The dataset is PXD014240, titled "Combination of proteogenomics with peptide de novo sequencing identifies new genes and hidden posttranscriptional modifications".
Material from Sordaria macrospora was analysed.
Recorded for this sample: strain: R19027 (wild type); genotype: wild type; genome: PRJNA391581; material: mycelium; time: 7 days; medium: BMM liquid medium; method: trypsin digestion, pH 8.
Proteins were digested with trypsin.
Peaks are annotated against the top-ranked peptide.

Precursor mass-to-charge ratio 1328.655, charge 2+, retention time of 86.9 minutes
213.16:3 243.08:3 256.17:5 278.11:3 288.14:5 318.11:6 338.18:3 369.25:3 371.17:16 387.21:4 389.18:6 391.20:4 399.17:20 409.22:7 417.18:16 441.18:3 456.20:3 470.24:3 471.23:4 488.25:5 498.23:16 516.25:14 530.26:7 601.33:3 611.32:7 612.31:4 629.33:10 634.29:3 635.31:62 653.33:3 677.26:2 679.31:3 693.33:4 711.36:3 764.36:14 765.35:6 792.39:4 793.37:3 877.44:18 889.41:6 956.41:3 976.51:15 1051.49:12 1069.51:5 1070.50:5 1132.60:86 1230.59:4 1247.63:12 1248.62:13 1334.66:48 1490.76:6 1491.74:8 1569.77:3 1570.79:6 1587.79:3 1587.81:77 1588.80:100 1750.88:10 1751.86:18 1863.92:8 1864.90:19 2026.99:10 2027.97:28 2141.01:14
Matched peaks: 213.16: internal-VI, 243.08: b2-H2O, 256.17: internal-GVV, 278.11: internal-YN, 288.14: internal-MGV, 318.11: b3, 338.18: y2, 369.25: internal-GVVI, 387.21: internal-MGVV, 389.18: a4, 391.20: internal-IYN, 399.17: b4-H2O, 409.22: y3, 417.18: b4, 441.18: internal-YNY, 456.20: internal-PGVSN(+0.98), 488.25: a5, 498.23: b5-H2O, 516.25: b5, 601.33: a6, 611.32: b6-H2O, 629.33: b6, 635.31: y5, 764.36: y6, 792.39: b7, 877.44: y7, 889.41: b8-NH3, 976.51: y8, 1051.49: b9-H2O, 1069.51: b9, 1132.60: y10, 1230.59: y11-NH3, 1247.63: y11, 1334.66: y12, 1490.76: y14, 1570.79: y15-NH3, 1587.81: y15, 1750.88: y16, 1864.90: y17, 2027.97: y18
Call: EMGVVIYNYPGVSN(+0.98)GVVLEPEAYR (almost certain, 99%)
Calculated mass: 2655.2891 Da; Intensity explained: 70%; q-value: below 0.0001; Protein match: Aldolase (SMACR_07611, A0A8S9A0F1); Protein's organism: Sordaria macrospora; Precursor neutral mass: 2655.295 Da